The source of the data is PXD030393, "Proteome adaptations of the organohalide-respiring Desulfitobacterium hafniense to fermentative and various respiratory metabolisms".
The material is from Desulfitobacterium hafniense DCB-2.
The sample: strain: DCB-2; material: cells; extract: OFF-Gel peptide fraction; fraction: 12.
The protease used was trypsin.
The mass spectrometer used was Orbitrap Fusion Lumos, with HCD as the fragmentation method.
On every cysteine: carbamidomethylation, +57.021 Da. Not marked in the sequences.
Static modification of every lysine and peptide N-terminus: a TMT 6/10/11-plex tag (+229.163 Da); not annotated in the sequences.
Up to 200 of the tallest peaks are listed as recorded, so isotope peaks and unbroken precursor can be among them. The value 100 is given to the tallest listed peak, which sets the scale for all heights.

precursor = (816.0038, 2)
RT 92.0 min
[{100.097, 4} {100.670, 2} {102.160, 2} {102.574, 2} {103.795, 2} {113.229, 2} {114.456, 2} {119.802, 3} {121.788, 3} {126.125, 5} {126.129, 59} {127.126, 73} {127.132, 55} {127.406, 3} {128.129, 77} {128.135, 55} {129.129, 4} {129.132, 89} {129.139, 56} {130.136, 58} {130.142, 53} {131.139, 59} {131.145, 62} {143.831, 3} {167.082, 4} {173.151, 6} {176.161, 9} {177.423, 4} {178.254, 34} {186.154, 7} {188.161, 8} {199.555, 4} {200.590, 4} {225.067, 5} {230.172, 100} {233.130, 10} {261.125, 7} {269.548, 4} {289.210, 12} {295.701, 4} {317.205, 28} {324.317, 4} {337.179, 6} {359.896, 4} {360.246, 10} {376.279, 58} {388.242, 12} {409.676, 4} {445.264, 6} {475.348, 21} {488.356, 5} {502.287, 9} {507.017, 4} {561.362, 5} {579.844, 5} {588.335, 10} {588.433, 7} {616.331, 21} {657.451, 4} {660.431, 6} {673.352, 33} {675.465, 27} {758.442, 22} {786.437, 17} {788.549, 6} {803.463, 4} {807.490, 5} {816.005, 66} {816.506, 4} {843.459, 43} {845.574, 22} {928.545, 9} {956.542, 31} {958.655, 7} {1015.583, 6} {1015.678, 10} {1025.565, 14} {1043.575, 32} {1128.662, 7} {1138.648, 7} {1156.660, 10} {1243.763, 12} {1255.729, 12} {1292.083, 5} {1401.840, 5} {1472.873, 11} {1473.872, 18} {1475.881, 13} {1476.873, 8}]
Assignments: 376.279 = y1 +K, 475.348 = y2 +V, 588.433 = y3 +L, 675.465 = y4 +S, 788.549 = y5 +L, 845.574 = y6 +G, 958.655 = y7 +L, 1015.678 = y8 +G, 1243.763 = y11 +GGN, 317.205 = b1 +S, 388.242 = b2 +A, 445.264 = b3 +G, 502.287 = b4 +G, 616.331 = b5 +N, 673.352 = b6 +G, 786.437 = b7 +L, 843.459 = b8 +G, 956.542 = b9 +L, 1043.575 = b10 +S, 1156.660 = b11 +L, 1255.729 = b12 +V, 657.451 = y4-H2O, 1025.565 = b10-H2O, 1138.648 = b11-H2O, 289.210 = a1, 360.246 = a2, 588.335 = a5, 758.442 = a7, 928.545 = a9, 1015.583 = a10, 1128.662 = a11, 807.490 = parent-NH3^2, 816.005 = parent^2, 230.172 = tag ion, 126.125 = reporter ion, 126.129 = reporter ion, 127.126 = reporter ion, 127.132 = reporter ion, 128.129 = reporter ion, 128.135 = reporter ion, 129.129 = reporter ion, 129.132 = reporter ion, 129.139 = reporter ion, 130.136 = reporter ion, 130.142 = reporter ion, 131.139 = reporter ion, 131.145 = reporter ion, 816.506 = parent^2 M+1
Ranking:
1) SAGGNGLGLSLVK (confidence 99%)
Calculated monoisotopic mass: 1629.9820 Da; Explained intensity: 85%; Bond coverage: 12 of 12; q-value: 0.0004; Taxon: Desulfitobacterium hafniense; Precursor neutral mass: 1629.993 Da; Residues the ladder does not order: none